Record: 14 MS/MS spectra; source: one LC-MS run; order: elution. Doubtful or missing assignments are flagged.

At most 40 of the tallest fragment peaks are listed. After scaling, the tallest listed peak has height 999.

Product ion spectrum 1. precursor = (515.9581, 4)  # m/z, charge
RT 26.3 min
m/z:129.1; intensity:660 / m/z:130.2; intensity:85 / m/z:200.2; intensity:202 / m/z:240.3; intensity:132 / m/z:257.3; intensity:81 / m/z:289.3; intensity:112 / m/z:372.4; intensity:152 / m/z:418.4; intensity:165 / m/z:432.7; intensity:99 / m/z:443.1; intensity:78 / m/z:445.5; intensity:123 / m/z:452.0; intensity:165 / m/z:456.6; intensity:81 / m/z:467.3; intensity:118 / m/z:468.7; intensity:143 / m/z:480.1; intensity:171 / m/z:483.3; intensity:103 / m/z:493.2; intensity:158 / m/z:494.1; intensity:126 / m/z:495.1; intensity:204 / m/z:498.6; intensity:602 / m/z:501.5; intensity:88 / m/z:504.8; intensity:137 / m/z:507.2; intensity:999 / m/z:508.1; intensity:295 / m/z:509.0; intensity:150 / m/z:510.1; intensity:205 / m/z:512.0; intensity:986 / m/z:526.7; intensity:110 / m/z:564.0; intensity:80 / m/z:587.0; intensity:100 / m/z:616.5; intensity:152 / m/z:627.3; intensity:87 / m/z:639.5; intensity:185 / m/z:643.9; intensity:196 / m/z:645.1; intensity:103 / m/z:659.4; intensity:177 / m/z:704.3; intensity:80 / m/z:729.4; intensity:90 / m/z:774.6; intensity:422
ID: no reliable match

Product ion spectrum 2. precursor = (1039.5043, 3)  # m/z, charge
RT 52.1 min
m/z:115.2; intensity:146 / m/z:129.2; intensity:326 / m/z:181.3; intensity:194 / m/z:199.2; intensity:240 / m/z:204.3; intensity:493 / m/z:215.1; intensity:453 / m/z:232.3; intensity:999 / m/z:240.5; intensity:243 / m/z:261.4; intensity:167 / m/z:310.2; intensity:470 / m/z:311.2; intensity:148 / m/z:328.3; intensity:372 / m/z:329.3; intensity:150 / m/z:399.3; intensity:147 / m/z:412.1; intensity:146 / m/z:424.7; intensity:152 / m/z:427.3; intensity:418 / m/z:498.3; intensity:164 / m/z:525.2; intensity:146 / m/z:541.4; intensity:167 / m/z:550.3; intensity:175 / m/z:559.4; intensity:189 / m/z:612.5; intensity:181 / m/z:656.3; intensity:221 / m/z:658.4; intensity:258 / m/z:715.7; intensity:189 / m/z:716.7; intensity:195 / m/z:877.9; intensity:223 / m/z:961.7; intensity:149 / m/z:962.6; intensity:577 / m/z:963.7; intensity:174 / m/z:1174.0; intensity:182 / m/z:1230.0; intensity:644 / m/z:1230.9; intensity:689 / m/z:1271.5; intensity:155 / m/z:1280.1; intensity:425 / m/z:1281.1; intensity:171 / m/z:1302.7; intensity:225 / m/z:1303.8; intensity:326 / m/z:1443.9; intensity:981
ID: AC[Carbamidomethyl]PTEVN[Deamidated]DNLNQTVEKPNITPPASYTNK, 0.20; AC[Carbamidomethyl]PTEVNDNLN[Deamidated]QTVEKPNITPPASYTNK, 0.15; AC[Carbamidomethyl]PTEVNDNLNQTVEKPNITPPASYTNK via the M+1 peak, 0.15; AC[Carbamidomethyl]PTEVNDN[Deamidated]LNQTVEKPNITPPASYTNK, 0.15; none of these, 0.35
Fragment assignments for the first candidate:
129.2  y1-H2O
204.3  a2
232.3  b2
261.4  y2
541.4  b5-H2O
559.4  b5
612.5  y5
658.4  b6
962.6  y26^3+
1230.0  y22^2+
1280.1  y23^2+
1302.7  y12

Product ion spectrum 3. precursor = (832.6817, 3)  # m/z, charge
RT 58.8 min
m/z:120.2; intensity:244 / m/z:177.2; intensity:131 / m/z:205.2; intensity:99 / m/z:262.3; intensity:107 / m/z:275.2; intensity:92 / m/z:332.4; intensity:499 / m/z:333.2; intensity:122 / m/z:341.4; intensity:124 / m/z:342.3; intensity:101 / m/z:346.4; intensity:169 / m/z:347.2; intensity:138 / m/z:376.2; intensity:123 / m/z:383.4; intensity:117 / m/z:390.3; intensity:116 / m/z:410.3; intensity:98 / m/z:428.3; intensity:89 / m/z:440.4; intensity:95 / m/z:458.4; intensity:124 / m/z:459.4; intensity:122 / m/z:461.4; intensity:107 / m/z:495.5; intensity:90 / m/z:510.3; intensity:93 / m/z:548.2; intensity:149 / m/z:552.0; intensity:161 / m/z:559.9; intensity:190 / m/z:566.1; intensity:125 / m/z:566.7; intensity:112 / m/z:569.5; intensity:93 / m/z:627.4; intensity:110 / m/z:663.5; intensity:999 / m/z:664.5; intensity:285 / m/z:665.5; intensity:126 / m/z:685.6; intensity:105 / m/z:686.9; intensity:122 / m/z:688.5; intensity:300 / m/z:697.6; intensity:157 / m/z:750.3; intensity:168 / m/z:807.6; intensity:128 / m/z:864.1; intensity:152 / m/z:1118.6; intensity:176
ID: GFGDGYN[Deamidated]GYGGGPGGGNFGGSPGYGGGR, 0.30; GFGDGYNGYGGGPGGGN[Deamidated]FGGSPGYGGGR, 0.05; none of these, 0.65
Same sequence; the site is what is uncertain.
Fragment assignments for the first candidate:
120.2  immonium F
177.2  a2
205.2  b2
262.3  b3
332.4  y7^2+
346.4  y4
566.1  y6
663.5  y7
664.5  y7 isotope
688.5  y16-H2O^2+
697.6  y16^2+
750.3  y8

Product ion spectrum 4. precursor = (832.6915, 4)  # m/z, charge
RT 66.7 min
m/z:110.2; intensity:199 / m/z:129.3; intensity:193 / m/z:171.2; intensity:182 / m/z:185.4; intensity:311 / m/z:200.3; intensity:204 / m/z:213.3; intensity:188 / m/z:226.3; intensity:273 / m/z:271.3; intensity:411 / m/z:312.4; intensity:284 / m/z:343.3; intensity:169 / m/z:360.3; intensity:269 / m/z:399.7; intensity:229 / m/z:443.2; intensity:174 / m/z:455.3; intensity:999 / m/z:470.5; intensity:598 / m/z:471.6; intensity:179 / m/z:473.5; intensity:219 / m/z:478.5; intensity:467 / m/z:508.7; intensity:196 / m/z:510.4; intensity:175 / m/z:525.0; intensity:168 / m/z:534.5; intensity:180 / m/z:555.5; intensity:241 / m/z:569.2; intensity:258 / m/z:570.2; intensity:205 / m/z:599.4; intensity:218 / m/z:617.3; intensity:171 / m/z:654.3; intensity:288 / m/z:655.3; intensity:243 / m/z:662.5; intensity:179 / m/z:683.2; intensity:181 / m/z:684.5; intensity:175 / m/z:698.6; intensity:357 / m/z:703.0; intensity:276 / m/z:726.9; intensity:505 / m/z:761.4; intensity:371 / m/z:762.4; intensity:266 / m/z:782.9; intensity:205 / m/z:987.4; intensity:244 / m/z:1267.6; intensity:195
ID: no peptide assigned

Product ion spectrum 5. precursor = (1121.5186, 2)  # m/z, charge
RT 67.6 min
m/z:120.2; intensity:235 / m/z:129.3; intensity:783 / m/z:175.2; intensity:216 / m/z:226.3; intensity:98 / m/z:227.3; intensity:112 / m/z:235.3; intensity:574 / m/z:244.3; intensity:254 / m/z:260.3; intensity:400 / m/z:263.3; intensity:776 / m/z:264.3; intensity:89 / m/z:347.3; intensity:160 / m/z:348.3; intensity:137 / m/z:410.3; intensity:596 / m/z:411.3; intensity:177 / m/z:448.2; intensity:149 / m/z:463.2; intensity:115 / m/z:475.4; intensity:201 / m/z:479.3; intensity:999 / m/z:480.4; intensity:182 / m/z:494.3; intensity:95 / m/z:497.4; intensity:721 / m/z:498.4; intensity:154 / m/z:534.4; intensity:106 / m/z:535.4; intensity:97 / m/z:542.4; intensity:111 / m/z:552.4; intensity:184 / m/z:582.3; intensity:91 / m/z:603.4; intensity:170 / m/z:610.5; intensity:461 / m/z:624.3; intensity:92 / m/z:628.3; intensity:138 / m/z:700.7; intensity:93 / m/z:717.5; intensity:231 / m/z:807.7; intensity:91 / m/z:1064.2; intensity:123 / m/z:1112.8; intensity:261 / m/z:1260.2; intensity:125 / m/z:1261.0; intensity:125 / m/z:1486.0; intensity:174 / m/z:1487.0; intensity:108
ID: DFFSMKPEWEN[Deamidated]LNQSNVR, 0.60; DFFSMKPEWENLN[Deamidated]QSNVR, 0.15; DFFSMKPEWENLNQSNVR via the M+1 peak, 0.10; none of these, 0.15
Fragment assignments for the first candidate:
120.2  immonium F
175.2  y1
235.3  a2
263.3  b2
410.3  b3
411.3  b3 isotope
475.4  y4
479.3  b4-H2O
480.4  b4-H2O isotope
497.4  b4
498.4  b4 isotope
603.4  y5
610.5  b5-H2O
628.3  b5
717.5  y6
1064.2  y17^2+
1112.8  prec-H2O^2+

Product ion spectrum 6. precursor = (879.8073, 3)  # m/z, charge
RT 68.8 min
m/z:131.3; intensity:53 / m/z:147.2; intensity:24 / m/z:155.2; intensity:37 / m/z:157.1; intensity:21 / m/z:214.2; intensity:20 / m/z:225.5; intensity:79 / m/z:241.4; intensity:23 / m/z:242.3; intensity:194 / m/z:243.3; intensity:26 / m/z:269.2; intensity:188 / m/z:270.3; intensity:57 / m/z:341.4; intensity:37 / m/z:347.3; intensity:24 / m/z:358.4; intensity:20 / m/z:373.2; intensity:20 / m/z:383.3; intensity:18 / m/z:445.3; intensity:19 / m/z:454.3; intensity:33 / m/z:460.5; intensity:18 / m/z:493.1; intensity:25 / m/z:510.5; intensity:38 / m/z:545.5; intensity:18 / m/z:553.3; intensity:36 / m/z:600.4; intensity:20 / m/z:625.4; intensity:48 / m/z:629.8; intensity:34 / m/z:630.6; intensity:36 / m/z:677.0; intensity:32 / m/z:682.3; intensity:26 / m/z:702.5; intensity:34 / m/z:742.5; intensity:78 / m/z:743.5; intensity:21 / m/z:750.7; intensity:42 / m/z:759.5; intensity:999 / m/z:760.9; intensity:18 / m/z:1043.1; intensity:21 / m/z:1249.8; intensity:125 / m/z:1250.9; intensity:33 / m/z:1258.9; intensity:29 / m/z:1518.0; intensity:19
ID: GVLIAVLDTGVDPGAPGMQVTTDGKPK via the M+1 peak, 0.85; none of these, 0.15
Modifications: none
Formula: C115H194N30O38S
Calculated mass: 2635.3891 Da
Share of listed intensity explained: 16%
Bond coverage: 6 of 26
Fragment assignments:
147.2  y1
157.1  b2
242.3  a3
454.3  b5
553.3  b6
742.5  y15^2+
1258.9  y12

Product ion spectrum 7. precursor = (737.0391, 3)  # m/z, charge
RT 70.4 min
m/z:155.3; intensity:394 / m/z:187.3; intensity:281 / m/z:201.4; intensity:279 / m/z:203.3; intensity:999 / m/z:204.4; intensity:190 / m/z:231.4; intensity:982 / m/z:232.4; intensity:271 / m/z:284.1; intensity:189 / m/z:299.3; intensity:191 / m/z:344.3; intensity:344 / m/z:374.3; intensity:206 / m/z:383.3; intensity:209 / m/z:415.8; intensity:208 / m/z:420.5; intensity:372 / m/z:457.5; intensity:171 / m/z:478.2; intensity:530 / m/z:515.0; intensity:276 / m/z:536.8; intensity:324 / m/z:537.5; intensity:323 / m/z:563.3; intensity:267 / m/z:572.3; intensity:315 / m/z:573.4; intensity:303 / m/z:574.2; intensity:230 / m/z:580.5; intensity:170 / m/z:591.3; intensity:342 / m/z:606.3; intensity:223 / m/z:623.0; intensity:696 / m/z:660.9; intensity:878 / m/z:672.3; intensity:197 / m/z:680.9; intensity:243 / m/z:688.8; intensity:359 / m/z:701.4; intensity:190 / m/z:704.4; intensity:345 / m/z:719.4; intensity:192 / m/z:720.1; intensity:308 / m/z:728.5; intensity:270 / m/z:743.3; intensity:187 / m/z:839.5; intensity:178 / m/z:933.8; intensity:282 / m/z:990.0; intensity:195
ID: not identified

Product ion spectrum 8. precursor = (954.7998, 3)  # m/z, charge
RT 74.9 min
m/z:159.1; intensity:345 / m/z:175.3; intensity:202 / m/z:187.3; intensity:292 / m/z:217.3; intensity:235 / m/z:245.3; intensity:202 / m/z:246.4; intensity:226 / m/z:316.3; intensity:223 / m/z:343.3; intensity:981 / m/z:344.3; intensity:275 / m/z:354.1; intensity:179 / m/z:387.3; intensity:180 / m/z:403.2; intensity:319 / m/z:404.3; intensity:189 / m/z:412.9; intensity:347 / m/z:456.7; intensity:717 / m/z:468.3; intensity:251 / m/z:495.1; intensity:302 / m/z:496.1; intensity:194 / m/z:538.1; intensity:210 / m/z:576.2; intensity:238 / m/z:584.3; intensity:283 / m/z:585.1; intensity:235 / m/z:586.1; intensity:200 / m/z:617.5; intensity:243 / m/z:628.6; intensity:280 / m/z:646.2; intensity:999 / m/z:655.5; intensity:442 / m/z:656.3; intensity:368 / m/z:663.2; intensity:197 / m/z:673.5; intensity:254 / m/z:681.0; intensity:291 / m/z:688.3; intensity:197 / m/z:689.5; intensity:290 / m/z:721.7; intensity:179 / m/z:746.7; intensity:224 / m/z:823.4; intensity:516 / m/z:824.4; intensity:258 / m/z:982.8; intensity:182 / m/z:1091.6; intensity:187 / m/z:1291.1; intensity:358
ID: SVTDYDFAPFLNNSPQQNPAAQIPAR via the M+1 peak, 0.50; SVTDYDFAPFLN[Deamidated]NSPQQNPAAQIPAR, 0.15; SVTDYDFAPFLNN[Deamidated]SPQQNPAAQIPAR, 0.15; none of these, 0.20
Fragment assignments for the first candidate:
159.1  a2
175.3  y1
187.3  b2
246.4  y2
343.3  y3
403.2  b4
456.7  y4
584.3  y5
646.2  y12^2+
655.5  y6
689.5  y13^2+
746.7  y14^2+
823.4  y8
824.4  y8 isotope
1291.1  y12

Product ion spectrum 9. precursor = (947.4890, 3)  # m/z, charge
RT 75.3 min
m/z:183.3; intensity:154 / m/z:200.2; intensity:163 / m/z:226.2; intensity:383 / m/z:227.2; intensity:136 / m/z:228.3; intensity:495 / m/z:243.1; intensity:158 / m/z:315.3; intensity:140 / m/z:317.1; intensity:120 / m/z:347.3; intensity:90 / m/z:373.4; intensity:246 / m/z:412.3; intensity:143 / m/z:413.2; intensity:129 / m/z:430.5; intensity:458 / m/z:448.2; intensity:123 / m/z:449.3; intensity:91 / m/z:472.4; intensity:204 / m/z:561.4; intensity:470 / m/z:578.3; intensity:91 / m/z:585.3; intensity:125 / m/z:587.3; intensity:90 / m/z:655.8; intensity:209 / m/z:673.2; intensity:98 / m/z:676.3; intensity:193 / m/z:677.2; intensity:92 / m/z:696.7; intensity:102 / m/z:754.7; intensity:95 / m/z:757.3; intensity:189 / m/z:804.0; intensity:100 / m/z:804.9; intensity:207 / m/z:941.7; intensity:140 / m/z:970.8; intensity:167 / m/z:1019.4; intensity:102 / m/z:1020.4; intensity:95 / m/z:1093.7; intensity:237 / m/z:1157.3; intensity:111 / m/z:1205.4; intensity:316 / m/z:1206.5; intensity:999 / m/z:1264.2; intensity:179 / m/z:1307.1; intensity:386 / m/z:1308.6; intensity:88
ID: LNSDPQFVLAQNVGTTHDLLDIC[Carbamidomethyl]LR via the M+1 peak, 0.45; LNSDPQFVLAQN[Deamidated]VGTTHDLLDIC[Carbamidomethyl]LR, 0.30; LNSDPQFVLAQ[Deamidated]NVGTTHDLLDIC[Carbamidomethyl]LR, 0.10; none of these, 0.15
Fragment assignments for the first candidate:
200.2  a2
228.3  b2
315.3  b3
412.3  b4-H2O
430.5  b4
448.2  y3
561.4  y4
676.3  y5
677.2  y5 isotope
757.3  y13^2+
1157.3  y20^2+
1205.4  y21^2+
1307.1  y23^2+

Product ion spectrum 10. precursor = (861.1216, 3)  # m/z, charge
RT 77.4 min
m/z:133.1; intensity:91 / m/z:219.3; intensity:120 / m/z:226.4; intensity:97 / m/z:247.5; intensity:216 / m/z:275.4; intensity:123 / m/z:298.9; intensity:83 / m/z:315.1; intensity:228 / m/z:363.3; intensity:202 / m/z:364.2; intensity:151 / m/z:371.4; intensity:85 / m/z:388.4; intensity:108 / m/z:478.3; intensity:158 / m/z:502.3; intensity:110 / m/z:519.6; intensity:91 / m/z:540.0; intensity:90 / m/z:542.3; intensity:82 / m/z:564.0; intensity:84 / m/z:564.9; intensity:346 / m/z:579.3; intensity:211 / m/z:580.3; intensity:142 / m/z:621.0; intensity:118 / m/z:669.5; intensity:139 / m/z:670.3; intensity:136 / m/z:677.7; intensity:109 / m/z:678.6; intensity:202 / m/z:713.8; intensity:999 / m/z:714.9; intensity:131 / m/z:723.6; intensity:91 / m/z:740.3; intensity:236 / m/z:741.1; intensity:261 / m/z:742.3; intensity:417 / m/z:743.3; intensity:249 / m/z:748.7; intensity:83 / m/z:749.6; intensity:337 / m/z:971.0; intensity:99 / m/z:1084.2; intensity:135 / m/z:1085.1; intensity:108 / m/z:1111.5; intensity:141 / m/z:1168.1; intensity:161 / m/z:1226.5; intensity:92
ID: not identified

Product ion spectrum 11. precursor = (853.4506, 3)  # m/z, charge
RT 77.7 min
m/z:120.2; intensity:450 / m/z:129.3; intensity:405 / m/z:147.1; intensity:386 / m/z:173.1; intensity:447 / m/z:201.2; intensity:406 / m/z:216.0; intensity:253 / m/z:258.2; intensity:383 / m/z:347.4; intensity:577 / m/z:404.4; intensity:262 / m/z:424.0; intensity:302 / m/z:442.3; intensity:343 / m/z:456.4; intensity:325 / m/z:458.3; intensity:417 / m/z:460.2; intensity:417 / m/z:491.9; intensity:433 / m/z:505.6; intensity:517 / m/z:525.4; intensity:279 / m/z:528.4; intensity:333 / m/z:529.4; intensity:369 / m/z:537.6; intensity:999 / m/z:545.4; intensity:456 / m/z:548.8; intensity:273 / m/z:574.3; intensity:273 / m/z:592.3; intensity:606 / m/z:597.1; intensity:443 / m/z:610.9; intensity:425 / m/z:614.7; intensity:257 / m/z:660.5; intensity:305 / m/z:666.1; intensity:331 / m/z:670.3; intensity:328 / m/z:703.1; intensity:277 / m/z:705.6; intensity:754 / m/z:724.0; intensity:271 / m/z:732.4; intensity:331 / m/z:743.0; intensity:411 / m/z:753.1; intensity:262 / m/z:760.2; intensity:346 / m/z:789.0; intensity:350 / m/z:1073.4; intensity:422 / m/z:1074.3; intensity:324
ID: LSQESPQVLLNQFPC[Carbamidomethyl]ENLLTVK via the M+1 peak, 0.50; LSQESPQVLLN[Deamidated]QFPC[Carbamidomethyl]ENLLTVK, 0.20; LSQESPQVLLNQ[Deamidated]FPC[Carbamidomethyl]ENLLTVK, 0.10; LSQESPQVLLNQFPC[Carbamidomethyl]EN[Deamidated]LLTVK, 0.05; none of these, 0.15
Source protein: Tubulin--tyrosine ligase-like protein 12 (Ttll12, Q3UDE2)
Fragment assignments for the first candidate:
120.2  immonium F
147.1  y1
173.1  a2
201.2  b2
347.4  y3
458.3  b4
460.2  y4
545.4  b5
548.8  b10^2+
610.9  y10^2+
660.5  b12-H2O^2+
743.0  b13^2+
1073.4  y9
1074.3  y9 isotope

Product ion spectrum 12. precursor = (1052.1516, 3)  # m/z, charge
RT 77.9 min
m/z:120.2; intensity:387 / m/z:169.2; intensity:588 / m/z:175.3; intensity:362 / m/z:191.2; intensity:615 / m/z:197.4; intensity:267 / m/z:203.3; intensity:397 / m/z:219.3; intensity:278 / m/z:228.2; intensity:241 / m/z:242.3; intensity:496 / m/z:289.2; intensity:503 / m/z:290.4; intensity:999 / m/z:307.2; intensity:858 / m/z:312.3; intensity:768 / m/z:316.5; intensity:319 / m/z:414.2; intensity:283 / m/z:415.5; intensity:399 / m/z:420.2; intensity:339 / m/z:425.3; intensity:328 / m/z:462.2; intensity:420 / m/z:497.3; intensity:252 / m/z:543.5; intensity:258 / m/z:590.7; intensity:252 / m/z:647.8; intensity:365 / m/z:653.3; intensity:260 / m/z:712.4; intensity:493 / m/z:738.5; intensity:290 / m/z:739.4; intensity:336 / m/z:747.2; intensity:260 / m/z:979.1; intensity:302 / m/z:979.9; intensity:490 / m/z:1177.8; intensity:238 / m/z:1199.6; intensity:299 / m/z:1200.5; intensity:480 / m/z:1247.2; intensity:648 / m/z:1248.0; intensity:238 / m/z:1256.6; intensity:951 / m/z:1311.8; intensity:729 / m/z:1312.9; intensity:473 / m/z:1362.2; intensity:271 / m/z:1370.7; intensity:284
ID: AFPVDLLDNC[Carbamidomethyl]THEELENSSEDYLSSLR via the M+1 peak, 0.55; AFPVDLLDNC[Carbamidomethyl]THEELEN[Deamidated]SSEDYLSSLR, 0.15; AFPVDLLDN[Deamidated]C[Carbamidomethyl]THEELENSSEDYLSSLR, 0.15; none of these, 0.15
Fragment assignments for the first candidate:
120.2  immonium F
175.3  y1
191.2  a2
219.3  b2
316.5  b3
415.5  b4
462.2  y4
738.5  y6
1199.6  y20^2+ or b21-H2O^2+

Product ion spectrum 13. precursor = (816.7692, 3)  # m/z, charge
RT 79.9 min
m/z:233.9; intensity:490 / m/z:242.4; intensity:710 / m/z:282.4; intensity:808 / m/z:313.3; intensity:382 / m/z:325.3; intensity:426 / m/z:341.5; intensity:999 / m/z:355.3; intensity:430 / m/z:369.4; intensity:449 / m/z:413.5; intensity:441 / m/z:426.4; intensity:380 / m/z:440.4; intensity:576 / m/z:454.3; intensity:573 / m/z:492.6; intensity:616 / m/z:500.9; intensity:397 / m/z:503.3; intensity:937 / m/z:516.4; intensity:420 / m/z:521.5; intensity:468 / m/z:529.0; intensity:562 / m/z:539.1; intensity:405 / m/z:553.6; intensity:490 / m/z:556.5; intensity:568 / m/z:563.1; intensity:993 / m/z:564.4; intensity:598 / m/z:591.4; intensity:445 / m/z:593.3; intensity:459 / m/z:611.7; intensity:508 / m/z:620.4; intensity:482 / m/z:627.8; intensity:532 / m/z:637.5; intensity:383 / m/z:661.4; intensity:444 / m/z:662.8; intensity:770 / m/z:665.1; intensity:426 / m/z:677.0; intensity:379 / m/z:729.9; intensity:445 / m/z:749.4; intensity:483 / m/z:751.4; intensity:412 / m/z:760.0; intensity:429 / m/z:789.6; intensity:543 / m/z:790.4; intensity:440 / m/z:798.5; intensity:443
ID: unassigned

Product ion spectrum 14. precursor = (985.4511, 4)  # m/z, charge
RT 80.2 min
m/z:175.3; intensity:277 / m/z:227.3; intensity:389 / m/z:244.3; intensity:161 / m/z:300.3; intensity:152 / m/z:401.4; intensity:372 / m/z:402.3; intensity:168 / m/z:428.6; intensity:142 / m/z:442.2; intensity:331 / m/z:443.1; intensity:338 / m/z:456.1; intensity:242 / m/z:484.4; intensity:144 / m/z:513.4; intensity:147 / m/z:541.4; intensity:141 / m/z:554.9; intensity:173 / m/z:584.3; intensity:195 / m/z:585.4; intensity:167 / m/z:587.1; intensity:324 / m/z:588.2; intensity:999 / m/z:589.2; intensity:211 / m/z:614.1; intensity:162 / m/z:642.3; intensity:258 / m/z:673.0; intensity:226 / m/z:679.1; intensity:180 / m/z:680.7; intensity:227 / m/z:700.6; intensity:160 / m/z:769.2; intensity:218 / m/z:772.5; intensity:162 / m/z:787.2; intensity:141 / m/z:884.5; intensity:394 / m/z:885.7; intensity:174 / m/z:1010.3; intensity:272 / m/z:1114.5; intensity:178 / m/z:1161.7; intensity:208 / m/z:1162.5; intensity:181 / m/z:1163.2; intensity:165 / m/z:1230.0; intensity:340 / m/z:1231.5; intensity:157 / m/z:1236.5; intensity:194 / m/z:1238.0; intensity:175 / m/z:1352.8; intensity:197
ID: DPDQQGGAQIPEPC[Carbamidomethyl]GTGDPGSAEASGTQDTEPSLWLLR via the M+1 peak, 0.85; none of these, 0.15
Modifications: carbamidomethylation on C14
Formula: C164H253N47O64S
Calculated mass: 3936.7708 Da
Share of listed intensity explained: 37%
Bond coverage: 11 of 37
Source protein: Cyclic nucleotide gated channel beta 1 (Cngb1, A0A1D5RLJ2)
Fragment assignments:
175.3  y1
401.4  y3
443.1  y7^2+
456.1  b4
584.3  b5
587.1  y4
700.6  y5
769.2  b8
884.5  y7
885.7  y7 isotope
1010.3  b10
1114.5  y9
1231.5  b26-H2O^2+
1236.5  b12

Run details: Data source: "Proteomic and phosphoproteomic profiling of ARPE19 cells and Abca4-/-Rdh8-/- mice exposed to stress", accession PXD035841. Species listed for the study: Homo sapiens and Mus musculus. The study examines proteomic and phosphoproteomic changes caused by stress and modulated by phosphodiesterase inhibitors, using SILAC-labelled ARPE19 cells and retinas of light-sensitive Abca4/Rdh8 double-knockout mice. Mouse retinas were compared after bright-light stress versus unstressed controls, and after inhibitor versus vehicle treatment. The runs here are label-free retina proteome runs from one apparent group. Experimental condition: genotype: Abca4-/-Rdh8-/- double knockout; material: retina. The digestion used trypsin. MS/MS on Orbitrap Fusion Lumos, fragmentation by HCD. Expect fragment mass errors of up to 0.5 m/z.